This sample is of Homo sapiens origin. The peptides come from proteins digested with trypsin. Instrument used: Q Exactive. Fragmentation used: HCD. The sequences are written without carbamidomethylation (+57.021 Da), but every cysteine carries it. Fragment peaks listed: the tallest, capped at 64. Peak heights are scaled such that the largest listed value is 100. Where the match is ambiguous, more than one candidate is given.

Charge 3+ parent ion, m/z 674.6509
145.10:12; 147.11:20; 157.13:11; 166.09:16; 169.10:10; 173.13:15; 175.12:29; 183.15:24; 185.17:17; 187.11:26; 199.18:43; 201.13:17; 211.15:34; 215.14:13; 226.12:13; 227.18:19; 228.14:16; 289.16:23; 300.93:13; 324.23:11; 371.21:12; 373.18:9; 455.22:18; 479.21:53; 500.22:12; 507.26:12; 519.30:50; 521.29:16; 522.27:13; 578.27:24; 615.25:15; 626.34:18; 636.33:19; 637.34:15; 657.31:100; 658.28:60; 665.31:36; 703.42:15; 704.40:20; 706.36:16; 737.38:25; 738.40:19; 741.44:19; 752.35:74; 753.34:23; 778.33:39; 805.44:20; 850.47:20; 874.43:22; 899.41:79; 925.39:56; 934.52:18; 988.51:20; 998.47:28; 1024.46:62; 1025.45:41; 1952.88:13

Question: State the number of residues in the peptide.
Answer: It contains 17 residues.

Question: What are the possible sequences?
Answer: CPELDYFVVFSSVSCGR (almost certain)

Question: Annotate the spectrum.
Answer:
175.12  y1
455.22  internal PELD
479.21  y4
500.22  b4
578.27  y5
615.25  b5
665.31  y6
752.35  y7
753.34  y13-NH3 2+
778.33  b6
874.43  y15-NH3 2+
899.41  y8
925.39  b7
998.47  y9
1024.46  b8

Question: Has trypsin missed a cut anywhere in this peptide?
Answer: Zero missed sites.

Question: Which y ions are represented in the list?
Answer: y1, y4, y5, y6, y7, y8 and y9.